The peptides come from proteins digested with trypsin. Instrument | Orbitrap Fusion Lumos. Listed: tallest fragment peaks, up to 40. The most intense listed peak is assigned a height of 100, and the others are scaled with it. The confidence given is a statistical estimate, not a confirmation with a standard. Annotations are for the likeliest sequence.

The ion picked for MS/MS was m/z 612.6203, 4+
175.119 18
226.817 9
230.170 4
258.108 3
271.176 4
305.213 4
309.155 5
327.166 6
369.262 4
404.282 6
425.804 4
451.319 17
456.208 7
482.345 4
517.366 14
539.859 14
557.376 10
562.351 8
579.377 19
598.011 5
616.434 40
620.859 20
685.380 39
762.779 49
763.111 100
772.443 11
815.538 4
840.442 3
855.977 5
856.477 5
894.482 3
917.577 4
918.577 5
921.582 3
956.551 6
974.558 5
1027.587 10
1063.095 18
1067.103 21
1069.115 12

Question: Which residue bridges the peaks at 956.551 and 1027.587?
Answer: A difference of 71.036 is observed; it matches alanine (A), residue mass 71.037.

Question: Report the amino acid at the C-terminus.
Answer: That is arginine (R).

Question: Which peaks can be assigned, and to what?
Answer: 175.12 y1, 258.11 int. AGE, 271.18 y2-17, 305.21 cleaved tag, 369.26 b1^2, 425.80 b2^2, 482.35 b3^2, 539.86 b4^2, 557.38 y5, 598.01 b11^3, 620.86 y12^2, 685.38 y13^2, 855.98 y16^2, 856.48 y16^2 isotope, 956.55 y9, 974.56 b13^2, 1027.59 y10

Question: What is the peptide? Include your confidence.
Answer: (tmtpro)-K(tmtpro)LLDEGRAGENVGVLLR
Match confidence: firm, 99%

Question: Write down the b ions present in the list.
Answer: b1, b2, b3, b4, b11 and b13.